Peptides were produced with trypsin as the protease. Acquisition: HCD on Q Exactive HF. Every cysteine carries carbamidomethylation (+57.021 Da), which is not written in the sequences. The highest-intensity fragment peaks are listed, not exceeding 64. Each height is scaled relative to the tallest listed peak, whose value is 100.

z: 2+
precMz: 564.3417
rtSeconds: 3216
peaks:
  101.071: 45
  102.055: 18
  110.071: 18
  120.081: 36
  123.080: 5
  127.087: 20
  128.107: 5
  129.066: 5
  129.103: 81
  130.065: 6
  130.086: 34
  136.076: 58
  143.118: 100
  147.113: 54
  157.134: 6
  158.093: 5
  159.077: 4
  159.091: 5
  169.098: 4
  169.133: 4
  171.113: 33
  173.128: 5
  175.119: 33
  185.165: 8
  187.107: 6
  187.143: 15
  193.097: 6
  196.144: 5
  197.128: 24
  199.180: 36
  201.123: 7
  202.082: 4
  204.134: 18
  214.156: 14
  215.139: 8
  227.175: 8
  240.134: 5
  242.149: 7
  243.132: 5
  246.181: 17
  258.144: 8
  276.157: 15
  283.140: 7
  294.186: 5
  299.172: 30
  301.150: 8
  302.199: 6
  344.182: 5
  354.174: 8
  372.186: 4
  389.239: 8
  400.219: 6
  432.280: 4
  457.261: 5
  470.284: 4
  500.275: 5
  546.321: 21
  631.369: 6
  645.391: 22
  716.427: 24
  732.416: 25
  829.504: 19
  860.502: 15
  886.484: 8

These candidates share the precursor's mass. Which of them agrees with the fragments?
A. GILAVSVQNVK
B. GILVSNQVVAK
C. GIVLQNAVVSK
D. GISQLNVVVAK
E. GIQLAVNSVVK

E fits best. Matched b and y ions by option: 3 for A, 2 for B, 3 for C, 3 for D and 9 for E.

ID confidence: firm
Fragment annotation: 147.113: y1, 246.181: y2, 432.280: y4, 546.321: y5, 645.391: y6, 716.427: y7, 829.504: y8, 171.113: b2, 299.172: b3, 129.103: y1-H2O, 130.086: y1-NH3, 470.284: y9-H2O 2+, 143.118: a2, 283.140: internal VNS-H2O, 301.150: internal VNS, 372.186: internal AVNS, 400.219: internal VNSV, 101.071: imm(Q)